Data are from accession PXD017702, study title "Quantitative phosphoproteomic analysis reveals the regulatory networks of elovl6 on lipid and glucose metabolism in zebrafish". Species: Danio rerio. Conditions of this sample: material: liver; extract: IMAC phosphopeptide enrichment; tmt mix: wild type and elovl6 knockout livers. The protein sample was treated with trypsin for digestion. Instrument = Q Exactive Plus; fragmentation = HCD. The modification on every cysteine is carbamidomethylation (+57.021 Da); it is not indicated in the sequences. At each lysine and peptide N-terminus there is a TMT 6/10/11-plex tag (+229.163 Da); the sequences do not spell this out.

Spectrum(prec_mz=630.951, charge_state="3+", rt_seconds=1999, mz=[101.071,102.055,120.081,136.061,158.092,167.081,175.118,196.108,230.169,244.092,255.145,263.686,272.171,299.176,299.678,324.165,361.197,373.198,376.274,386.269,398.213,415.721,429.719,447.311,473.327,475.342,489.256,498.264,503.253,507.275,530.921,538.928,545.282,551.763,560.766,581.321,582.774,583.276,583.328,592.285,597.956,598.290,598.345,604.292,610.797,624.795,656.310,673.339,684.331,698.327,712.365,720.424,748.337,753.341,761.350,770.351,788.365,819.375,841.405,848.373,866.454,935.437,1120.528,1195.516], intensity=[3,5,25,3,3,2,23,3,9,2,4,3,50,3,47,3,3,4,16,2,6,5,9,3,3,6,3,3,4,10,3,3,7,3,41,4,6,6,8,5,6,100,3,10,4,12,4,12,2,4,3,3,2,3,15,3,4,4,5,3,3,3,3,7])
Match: RPDMEFDQFGS[+79.9663]PR (0.99)
PTMs: phosphorylation on S11; Theoretical neutral mass: 1889.8334 Da; Matched intensity: 74%; Cleavages seen: 9 of 12; Measured neutral mass: 1889.831 Da
Annotation: 598.29 -> prec-H3PO4+++ | 272.17 -> y2 | 299.68 -> b3++ | 560.77 -> b7++ | 120.08 -> F immonium | 175.12 -> y1 | 761.35 -> b11-H3PO4++ | 673.34 -> y6-H3PO4 | 624.80 -> b8++ | 429.72 -> b5++ | 230.17 -> whole tag | 1195.52 -> y10-H3PO4 | 545.28 -> y5-H3PO4 | 398.21 -> y4-H3PO4 | 841.41 -> b5-NH3 | 102.06 -> E immonium | 581.32 -> b3-NH3 | 503.25 -> b6++ | 788.37 -> y7-H3PO4 | 698.33 -> b9++ | 255.15 -> y2-NH3 | 598.35 -> b3 | 712.37 -> b4-NH3 | 935.44 -> y8-H3PO4 | 1120.53 -> b7 | 551.76 -> b7-H2O++ | 158.09 -> y1-NH3 | 101.07 -> Q immonium | 244.09 -> internal DQ | 386.27 -> b1